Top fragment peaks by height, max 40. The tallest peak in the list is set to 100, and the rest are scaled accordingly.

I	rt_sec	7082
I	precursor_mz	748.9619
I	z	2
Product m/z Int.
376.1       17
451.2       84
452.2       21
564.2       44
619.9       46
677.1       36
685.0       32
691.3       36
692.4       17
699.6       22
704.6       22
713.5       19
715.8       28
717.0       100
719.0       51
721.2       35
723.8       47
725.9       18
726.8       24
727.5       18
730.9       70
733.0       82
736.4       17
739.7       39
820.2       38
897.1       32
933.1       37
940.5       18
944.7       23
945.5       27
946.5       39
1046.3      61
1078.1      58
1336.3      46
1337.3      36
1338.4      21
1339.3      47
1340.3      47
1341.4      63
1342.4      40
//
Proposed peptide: (+304.21)-SVAEEIIK(+304.21)
Probability correct: 95%
Modified residues: a TMTpro tag on the N-terminus and a TMTpro tag on K8; Formula: C55[13C]14H119N11[15N]4O20; Intensity explained: 27%; Bond coverage: 4 of 7; Stretches of unproven order: S1-E4
Labelled peaks:
- 451.2: y1
- 452.2: y1 isotope
- 564.2: y2
- 677.1: y3
- 691.3: b4
- 692.4: b4 isotope
- 739.7: p-H2O++
- 820.2: b5
- 933.1: b6
- 1046.3: b7

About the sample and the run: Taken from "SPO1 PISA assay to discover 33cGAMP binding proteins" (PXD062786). Biological source: Bacillus phage SPO1. The study asks which proteins in Bacillus phage SPO1-infected cell lysate bind the bacterial immune signal 3′3′-cGAMP, as part of discovering the anti-CBASS protein Acb4. Lysates were incubated with buffer, 3′3′-cGAMP or 3′3′-cGG, heated across a temperature gradient, and the soluble proteins were compared by TMT-multiplexed proteome integral solubility alteration (PISA) proteomics. Experimental condition: material: phage-infected cell lysate; extract: soluble protein after heat treatment (PISA); multiplexed conditions: buffer control, 3′3′-cGAMP 200 µM, 3′3′-cGG 200 µM; heat gradient 48–58 °C. The proteins had been digested by trypsin. Instrument and fragmentation method: Orbitrap Eclipse, CID. Fragment tolerance: 0.5 m/z.